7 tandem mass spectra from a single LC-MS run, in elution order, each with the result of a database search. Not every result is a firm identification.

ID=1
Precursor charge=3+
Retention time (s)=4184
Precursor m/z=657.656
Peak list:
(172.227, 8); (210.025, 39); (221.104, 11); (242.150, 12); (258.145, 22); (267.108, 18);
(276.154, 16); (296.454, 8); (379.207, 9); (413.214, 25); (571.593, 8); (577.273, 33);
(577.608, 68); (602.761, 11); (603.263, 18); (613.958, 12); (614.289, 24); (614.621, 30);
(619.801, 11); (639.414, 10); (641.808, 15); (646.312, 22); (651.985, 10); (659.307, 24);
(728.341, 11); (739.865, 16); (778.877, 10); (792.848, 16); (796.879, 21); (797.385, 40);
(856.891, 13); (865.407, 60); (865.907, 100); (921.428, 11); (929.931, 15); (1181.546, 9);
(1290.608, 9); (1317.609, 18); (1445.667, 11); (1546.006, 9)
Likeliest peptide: LQHDEMRQPFYIHEK - 0.90
Mods: none; Theoretical neutral mass: 1969.9469 Da; Bonds covered: 6 of 14; Precursor neutral mass: 1969.946 Da; Order not fixed by the main ion series: L1-Q2, D4-F10, E14-K15
Peak assignments: [(242.150, "b2"), (258.145, "y2-H2O"), (276.154, "y2"), (379.207, "b3"), (413.214, "y3"), (577.273, "y13+++"), (577.608, "y13+++ isotope"), (641.808, "b10++"), (651.985, "parent-NH3+++"), (796.879, "y12++"), (797.385, "y12++ isotope"), (856.891, "y13-NH3++"), (865.407, "y13++"), (865.907, "y13++ isotope"), (1445.667, "b11")]

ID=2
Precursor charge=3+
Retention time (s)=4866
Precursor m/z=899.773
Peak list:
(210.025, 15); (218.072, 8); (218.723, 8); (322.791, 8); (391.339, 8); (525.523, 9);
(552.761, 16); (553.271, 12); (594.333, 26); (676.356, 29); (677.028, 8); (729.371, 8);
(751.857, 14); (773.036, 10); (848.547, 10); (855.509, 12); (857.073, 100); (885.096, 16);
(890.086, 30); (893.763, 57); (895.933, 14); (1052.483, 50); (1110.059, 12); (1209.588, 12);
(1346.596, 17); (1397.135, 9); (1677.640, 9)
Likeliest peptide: MMQAMSRPLNADRTITGNDGRFSK - 0.60
Precursor neutral mass: 2696.297 Da
Peak assignments: [(594.333, "y5"), (676.356, "y12++"), (751.857, "b13++"), (893.763, "parent-H2O+++"), (1052.483, "b19++"), (1110.059, "y20-NH3++"), (1209.588, "y22-NH3++"), (1346.596, "b12")]

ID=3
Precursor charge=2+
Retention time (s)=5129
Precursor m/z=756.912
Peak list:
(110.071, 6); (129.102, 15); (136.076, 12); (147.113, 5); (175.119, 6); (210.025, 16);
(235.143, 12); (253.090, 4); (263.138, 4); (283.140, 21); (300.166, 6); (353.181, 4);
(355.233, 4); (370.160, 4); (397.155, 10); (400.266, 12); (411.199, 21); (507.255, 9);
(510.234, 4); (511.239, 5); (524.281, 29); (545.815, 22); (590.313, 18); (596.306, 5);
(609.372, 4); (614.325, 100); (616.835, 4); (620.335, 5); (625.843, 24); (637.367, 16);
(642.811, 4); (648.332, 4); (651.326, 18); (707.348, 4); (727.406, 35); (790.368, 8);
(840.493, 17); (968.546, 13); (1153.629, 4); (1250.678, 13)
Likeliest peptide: YVPGQQIIPPGSTR - 0.99
Mods: none; Theoretical neutral mass: 1511.8096 Da; Bonds covered: 7 of 13; Precursor neutral mass: 1511.809 Da; Order not fixed by the main ion series: Y1-V2, G4-Q5, P9-T13
Peak assignments: [(136.076, "imm. Y"), (175.119, "y1"), (235.143, "a2"), (263.138, "b2"), (283.140, "internal PGQ"), (355.233, "internal QII"), (411.199, "internal PGQQ"), (524.281, "internal PGQQI"), (596.306, "y6-H2O"), (614.325, "y6"), (616.835, "y12-H2O++"), (625.843, "y12++"), (637.367, "internal PGQQII"), (727.406, "y7"), (840.493, "y8"), (968.546, "y9"), (1153.629, "y11"), (1250.678, "y12")]

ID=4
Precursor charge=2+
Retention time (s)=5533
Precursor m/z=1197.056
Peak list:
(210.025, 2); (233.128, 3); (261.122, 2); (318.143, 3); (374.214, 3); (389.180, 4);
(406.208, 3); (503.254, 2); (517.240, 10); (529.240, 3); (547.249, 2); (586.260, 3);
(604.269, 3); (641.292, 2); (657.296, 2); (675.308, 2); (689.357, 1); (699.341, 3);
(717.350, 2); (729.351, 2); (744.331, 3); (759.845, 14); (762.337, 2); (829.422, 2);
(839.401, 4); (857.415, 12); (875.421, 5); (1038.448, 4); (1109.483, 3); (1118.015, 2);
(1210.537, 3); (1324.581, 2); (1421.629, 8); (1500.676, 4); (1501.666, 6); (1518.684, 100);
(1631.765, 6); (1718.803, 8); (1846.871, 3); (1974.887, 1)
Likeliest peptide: GTPYGAQSLPPNTASSTMEEAQR - 0.99
Mods: none; Theoretical neutral mass: 2392.0965 Da; Bonds covered: 13 of 22; Precursor neutral mass: 2392.097 Da; Order not fixed by the main ion series: G1-T2, P3-Y4, G5-A6, S15-E19, A21-R23
Peak assignments: [(233.128, "internal PY-CO"), (261.122, "internal PY"), (318.143, "internal PYG"), (374.214, "y3"), (389.180, "internal PYGA"), (503.254, "y4"), (517.240, "internal PYGAQ"), (529.240, "b6-H2O"), (547.249, "b6"), (604.269, "internal PYGAQS"), (657.296, "b7-H2O"), (675.308, "b7"), (744.331, "b8-H2O"), (759.845, "y14++"), (762.337, "b8"), (857.415, "b9-H2O"), (875.421, "b9"), (1038.448, "y9"), (1109.483, "y10"), (1118.015, "y21++"), (1210.537, "y11"), (1324.581, "y12"), (1421.629, "y13"), (1500.676, "y14-H2O"), (1501.666, "y14-NH3"), (1518.684, "y14"), (1631.765, "y15"), (1718.803, "y16"), (1846.871, "y17"), (1974.887, "y19")]

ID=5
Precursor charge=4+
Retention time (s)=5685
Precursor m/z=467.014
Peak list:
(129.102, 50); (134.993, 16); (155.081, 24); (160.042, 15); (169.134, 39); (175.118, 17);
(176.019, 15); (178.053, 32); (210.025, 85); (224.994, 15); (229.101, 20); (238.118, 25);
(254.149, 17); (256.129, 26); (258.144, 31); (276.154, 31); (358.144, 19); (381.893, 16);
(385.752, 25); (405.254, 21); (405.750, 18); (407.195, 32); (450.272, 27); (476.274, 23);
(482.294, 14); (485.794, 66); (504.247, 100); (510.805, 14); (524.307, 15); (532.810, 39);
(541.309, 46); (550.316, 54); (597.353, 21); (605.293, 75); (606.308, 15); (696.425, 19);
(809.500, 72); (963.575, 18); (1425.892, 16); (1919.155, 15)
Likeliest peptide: AKLFHVIPGTPVTPMEK - 0.99
Mods: none; Theoretical neutral mass: 1864.0281 Da; Bonds covered: 8 of 16; Precursor neutral mass: 1864.027 Da; Order not fixed by the main ion series: A1-H5, V6-I7, P8-G9, P11-V12, E16-K17
Peak assignments: [(129.102, "y1-H2O"), (238.118, "internal PGT-H2O"), (256.129, "internal PGT"), (258.144, "y2-H2O"), (276.154, "y2"), (358.144, "internal PME"), (405.254, "b7++"), (407.195, "y3"), (482.294, "b9++"), (504.247, "y4"), (524.307, "b10-NH3++"), (532.810, "b10++"), (597.353, "b5"), (605.293, "y5"), (809.500, "b7"), (963.575, "b9")]

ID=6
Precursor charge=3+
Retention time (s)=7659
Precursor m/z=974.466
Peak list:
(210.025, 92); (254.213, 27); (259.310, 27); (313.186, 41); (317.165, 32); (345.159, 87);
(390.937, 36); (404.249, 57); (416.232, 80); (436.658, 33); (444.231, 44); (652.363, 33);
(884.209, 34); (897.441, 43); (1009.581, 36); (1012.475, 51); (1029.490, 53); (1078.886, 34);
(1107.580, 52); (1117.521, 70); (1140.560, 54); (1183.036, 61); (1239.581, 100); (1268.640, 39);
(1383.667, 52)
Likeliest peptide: VGMGVLMLDSDKYEDQKDNMTFGSIK - 0.90
Mods: none; Theoretical neutral mass: 2920.3657 Da; Bonds covered: 11 of 25; Precursor neutral mass: 2920.376 Da; Order not fixed by the main ion series: V1-G4, L8-E14, N19-M20, T21-F22, G23-K26
Peak assignments: [(317.165, "a4"), (345.159, "b4"), (404.249, "y4"), (416.232, "a5"), (444.231, "b5"), (652.363, "y6"), (897.441, "y8"), (1012.475, "y9"), (1117.521, "y19++"), (1140.560, "y10"), (1183.036, "y20++"), (1239.581, "y21++"), (1268.640, "y11"), (1383.667, "y12")]

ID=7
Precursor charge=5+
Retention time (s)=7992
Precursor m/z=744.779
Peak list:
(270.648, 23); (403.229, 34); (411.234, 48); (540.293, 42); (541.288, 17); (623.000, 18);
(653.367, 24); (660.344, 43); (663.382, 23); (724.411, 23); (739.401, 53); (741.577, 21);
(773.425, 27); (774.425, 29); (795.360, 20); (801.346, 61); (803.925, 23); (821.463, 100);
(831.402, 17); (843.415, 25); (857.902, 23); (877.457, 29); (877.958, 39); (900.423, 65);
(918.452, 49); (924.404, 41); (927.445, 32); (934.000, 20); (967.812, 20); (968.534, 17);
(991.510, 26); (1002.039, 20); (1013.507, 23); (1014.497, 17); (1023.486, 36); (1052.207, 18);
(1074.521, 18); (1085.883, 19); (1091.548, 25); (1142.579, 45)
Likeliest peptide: HAQETLDEVSKAQGMLDLFERQPQFPAIHIDR - 0.90
Mods: none; Theoretical neutral mass: 3718.8526 Da; Bonds covered: 14 of 31; Precursor neutral mass: 3718.859 Da; Order not fixed by the main ion series: H1-D7, S10-L16, R21-Q24, I30-R32
Peak assignments: [(270.648, "y4++"), (403.229, "y3"), (411.234, "y7++"), (540.293, "y4"), (623.000, "y15+++"), (653.367, "y5"), (724.411, "y6"), (739.401, "y12++"), (795.360, "b7"), (803.925, "y13++"), (821.463, "y7"), (877.457, "y14++"), (877.958, "y14++ isotope"), (924.404, "b8"), (927.445, "b17++"), (934.000, "y15++"), (968.534, "y8"), (991.510, "y16++"), (1023.486, "b9")]

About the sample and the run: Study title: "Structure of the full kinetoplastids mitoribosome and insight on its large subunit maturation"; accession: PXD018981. Species in the dataset: Leishmania tarentolae and Trypanosoma cruzi cruzi. Proteolysis: trypsin. The peptides were measured on Q Exactive.